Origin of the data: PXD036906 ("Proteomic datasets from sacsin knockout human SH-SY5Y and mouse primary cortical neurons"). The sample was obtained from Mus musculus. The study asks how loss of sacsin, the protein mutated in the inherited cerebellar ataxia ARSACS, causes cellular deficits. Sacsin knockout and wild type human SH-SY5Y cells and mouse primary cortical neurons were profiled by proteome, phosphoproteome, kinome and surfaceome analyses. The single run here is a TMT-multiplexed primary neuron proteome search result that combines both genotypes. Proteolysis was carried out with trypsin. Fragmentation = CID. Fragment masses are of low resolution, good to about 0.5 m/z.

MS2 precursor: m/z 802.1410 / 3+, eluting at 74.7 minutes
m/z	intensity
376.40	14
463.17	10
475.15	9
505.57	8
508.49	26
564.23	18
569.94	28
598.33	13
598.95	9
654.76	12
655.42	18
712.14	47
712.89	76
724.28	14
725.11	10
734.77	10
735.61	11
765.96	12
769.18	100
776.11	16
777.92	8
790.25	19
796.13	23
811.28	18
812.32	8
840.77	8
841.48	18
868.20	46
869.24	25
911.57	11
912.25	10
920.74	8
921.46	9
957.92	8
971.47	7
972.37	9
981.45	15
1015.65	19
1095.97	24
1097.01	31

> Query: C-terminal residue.
K (lysine).

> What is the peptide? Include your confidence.
[TMT6plex]-K[TMT6plex]PLVLEGLDLGSC[Carbamidomethyl]TSK[TMT6plex]
Match confidence: 0.99

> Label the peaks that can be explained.
463.17 y2, 505.57 b5^2, 564.23 y3, 569.94 b6^2, 598.33 b7^2, 655.42 b8^2, 712.89 b9^2, 724.28 y4, 769.18 b10^2, 811.28 y5, 812.32 y5 13C, 841.48 b12^2, 868.20 y6, 869.24 y6 13C, 921.46 b13^2, 971.47 b14^2, 981.45 y7

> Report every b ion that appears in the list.
b5, b6, b7, b8, b9, b10, b12, b13 and b14.

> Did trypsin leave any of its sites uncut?
Zero.